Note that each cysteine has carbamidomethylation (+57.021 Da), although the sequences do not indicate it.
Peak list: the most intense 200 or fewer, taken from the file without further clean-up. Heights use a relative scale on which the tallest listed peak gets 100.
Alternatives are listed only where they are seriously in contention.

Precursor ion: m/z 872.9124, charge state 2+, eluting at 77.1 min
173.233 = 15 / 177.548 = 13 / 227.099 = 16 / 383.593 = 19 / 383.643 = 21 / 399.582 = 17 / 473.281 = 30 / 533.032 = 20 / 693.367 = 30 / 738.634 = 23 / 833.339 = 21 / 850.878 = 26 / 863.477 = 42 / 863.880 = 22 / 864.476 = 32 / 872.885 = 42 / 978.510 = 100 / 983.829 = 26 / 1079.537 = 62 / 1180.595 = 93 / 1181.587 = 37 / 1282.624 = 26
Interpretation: GM(+15.99)TGTTTTDGLGYGQIR
Match confidence: 90%
Monoisotopic mass: 1743.8098 Da
Intensity explained: 53%
Protein match: Lipoprotein (Bd1400, Q6MN61)
Protein positions: 123-139
Stretches of unproven order: G1-T6, G10-L11, G12-Y13, G14-R17
Peak labels: 473.28 -> y4 | 693.37 -> y6 +GY | 863.48 -> y8 +GL | 978.51 -> y9 +D | 1079.54 -> y10 +T | 1180.60 -> y11 +T | 864.48 -> y8 isotope

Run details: Sample conditions: organism: Bdellovibrio bacteriovorus; material: cells; extract: whole cell extract; method: Q Exactive, HCD, 120 min gradient. Digested with trypsin. Fragmentation mode: HCD.